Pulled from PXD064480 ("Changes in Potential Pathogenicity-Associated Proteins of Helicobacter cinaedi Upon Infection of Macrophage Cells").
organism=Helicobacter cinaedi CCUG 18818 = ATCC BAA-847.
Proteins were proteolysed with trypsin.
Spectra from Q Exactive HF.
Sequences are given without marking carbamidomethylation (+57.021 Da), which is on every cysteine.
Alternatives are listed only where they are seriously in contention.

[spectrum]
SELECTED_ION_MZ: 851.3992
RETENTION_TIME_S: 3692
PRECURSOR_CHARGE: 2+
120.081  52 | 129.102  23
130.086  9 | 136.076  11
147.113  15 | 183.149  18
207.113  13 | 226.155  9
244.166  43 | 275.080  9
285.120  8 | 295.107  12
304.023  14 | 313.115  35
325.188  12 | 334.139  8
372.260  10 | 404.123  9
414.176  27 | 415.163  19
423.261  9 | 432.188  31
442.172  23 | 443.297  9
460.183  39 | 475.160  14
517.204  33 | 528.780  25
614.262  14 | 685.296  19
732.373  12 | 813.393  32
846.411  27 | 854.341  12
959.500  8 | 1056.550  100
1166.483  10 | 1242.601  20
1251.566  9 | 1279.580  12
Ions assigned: y1 +K 147.113; y2 +P 244.166; y3 +K 372.260; y4 +A 443.297; y6 +CE 732.373; y7 +N 846.411; y8 +I 959.500; y9 +P 1056.550; y9²⁺ 528.780; b3 +[Gln->pyro-Glu]-QNS 313.115; b4 +F 460.183; b5 +G 517.204; y1-H2O 129.102; y1-NH3 130.086; y2-H2O 226.155; b3-H2O 295.107; b4-H2O 442.172; a3 285.120; a4 432.188; internal NC 275.080; internal PIN 325.188; internal FGE 334.139; internal NCE 404.123; internal NCEA 475.160; internal PINCE 614.262; internal PINCEA 685.296; imm(F) 120.081
Likeliest peptide: [Gln->pyro-Glu]-QNSFGEPINCEAKPK, probability 99%
Modified residues: cyclisation to pyroglutamate on the N-terminus
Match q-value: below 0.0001
Source protein: Uncharacterized protein (HCBAA847_0742, A0AAI8QGP9)
Species: Helicobacter cinaedi
Precursor neutral mass: 1700.784 Da
Residues the ladder does not order: Q1-S3, C10-E11